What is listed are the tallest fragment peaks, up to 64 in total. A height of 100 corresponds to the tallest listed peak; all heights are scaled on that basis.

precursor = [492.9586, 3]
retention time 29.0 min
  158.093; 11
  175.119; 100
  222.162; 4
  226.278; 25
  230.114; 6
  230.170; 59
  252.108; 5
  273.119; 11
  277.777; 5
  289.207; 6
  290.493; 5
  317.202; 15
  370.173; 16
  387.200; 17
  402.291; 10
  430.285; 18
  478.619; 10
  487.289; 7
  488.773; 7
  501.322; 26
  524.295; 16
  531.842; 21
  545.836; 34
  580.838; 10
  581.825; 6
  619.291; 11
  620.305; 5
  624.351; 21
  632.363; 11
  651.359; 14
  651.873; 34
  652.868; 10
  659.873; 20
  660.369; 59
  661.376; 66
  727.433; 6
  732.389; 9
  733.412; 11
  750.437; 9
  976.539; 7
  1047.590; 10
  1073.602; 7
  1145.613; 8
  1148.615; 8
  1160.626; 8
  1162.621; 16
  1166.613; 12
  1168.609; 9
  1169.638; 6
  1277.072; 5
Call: [TMT6plex]-SLAMTK[TMT6plex]PDR [confident, 99%]
Formula: C58[13C]8H115N15[15N]2O18S
Theoretical neutral mass: 1475.8536 Da
Precursor error: +0.3 ppm
Explained intensity: 53%
Backbone bonds with an ion: 7 of 8
Precursor neutral mass: 1475.854 Da
Residues the ladder does not order: P7-D8
Interpreted peaks:
  158.093; 11 = y1-NH3
  175.119; 100 = y1
  222.162; 4 = unknown
  226.278; 25 = unknown
  230.114; 6 = unknown
  230.170; 59 = whole tag
  252.108; 5 = unknown
  273.119; 11 = y2-NH3
  277.777; 5 = unknown
  289.207; 6 = a1
  290.493; 5 = unknown
  317.202; 15 = b1
  370.173; 16 = y3-NH3
  387.200; 17 = y3
  402.291; 10 = a2
  430.285; 18 = b2
  478.619; 10 = unknown
  487.289; 7 = prec-NH3^3
  488.773; 7 = y6^2
  501.322; 26 = b3
  524.295; 16 = y7^2
  531.842; 21 = unknown
  545.836; 34 = b6^2
  580.838; 10 = y8^2
  581.825; 6 = unknown
  619.291; 11 = unknown
  620.305; 5 = unknown
  624.351; 21 = unknown
  632.363; 11 = b4
  651.359; 14 = unknown
  651.873; 34 = b8^2
  652.868; 10 = unknown
  659.873; 20 = unknown
  660.369; 59 = unknown
  661.376; 66 = unknown
  727.433; 6 = y4-NH3
  732.389; 9 = unknown
  733.412; 11 = b5
  750.437; 9 = unknown
  976.539; 7 = y6
  1047.590; 10 = y7
  1073.602; 7 = unknown
  1145.613; 8 = unknown
  1148.615; 8 = unknown
  1160.626; 8 = unknown
  1162.621; 16 = unknown
  1166.613; 12 = unknown
  1168.609; 9 = unknown
  1169.638; 6 = unknown
  1277.072; 5 = unknown

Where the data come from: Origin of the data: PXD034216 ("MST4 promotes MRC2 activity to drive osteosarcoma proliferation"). This sample is of Homo sapiens origin. Sample details: strain: SaOS-2; material: osteosarcoma cells; tmt mix: MST4 overexpression and empty vector control, three replicates each. Cleavage enzyme: trypsin. How were the spectra acquired? On Orbitrap Fusion, using HCD.